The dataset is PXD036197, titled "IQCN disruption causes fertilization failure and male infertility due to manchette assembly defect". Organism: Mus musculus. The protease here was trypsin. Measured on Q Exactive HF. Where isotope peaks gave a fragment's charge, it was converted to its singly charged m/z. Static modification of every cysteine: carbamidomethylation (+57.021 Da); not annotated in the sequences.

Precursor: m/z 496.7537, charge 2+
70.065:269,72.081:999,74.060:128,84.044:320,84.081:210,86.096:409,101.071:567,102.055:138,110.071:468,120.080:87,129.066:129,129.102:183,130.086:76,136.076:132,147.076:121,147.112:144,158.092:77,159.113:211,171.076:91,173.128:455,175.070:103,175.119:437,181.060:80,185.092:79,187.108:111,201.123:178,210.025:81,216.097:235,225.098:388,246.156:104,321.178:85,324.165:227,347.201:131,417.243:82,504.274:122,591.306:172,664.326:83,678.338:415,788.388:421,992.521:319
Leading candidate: VSQSSSLER
Probability correct: 99%
Formula: C39H69N13O17
Theoretical neutral mass: 991.4934 Da
Share of listed intensity explained: 49%
Protein match: Acrosomal protein KIAA1210 (Kiaa1210, E9Q0C6)
Protein positions: 1077-1085
Precursor neutral mass: 991.493 Da
Annotation:
70.065:269 <?>,72.081:999 <immonium V>,74.060:128 <?>,84.044:320 <immonium E-H2O>,84.081:210 <?>,86.096:409 <immonium L/I>,101.071:567 <immonium Q>,102.055:138 <immonium E>,110.071:468 <?>,120.080:87 <?>,129.066:129 <?>,129.102:183 <?>,130.086:76 <?>,136.076:132 <?>,147.076:121 <?>,147.112:144 <?>,158.092:77 <y1-NH3>,159.113:211 <a2>,171.076:91 <?>,173.128:455 <?>,175.070:103 <?>,175.119:437 <y1>,181.060:80 <?>,185.092:79 <?>,187.108:111 <b2>,201.123:178 <?>,210.025:81 <?>,216.097:235 <?>,225.098:388 <?>,246.156:104 <?>,321.178:85 <?>,324.165:227 <?>,347.201:131 <?>,417.243:82 <y3>,504.274:122 <y4>,591.306:172 <y5>,664.326:83 <?>,678.338:415 <y6>,788.388:421 <y7-H2O>,992.521:319 <?>